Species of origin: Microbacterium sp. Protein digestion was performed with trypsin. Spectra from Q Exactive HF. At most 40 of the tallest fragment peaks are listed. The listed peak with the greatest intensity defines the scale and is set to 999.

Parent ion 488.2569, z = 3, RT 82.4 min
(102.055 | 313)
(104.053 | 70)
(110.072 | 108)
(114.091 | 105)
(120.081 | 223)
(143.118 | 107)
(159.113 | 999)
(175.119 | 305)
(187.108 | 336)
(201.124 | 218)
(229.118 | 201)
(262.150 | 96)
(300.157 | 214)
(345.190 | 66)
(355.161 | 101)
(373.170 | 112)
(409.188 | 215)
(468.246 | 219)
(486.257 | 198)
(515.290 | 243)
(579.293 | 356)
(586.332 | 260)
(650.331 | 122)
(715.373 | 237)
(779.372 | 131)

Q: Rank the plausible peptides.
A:
1. SVADLVVEAGLM[+15.9949]SR | confident

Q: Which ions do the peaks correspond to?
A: 159.113 (a2), 579.293 (y5), 187.108 (b2), 102.055 (imm E), 175.119 (y1), 586.332 (y6-64), 515.290 (y5-64), 715.373 (y7-64), 468.246 (b5-18), 201.124 (internal-DL-28), 409.188 (y3), 300.157 (internal-ADL), 229.118 (internal-DL), 486.257 (b5), 779.372 (y7), 650.331 (y6), 373.170 (b4), 355.161 (b4-18), 262.150 (y2), 104.053 (imm M), 345.190 (y3-64)

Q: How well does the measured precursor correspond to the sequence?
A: Computed m/z 488.2572, giving -0.6 ppm error.

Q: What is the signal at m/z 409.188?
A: The identity of the m/z 409.188 peak is y3: the last 3 residues (MSR), charge 1+.

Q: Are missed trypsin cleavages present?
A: No missed cleavages.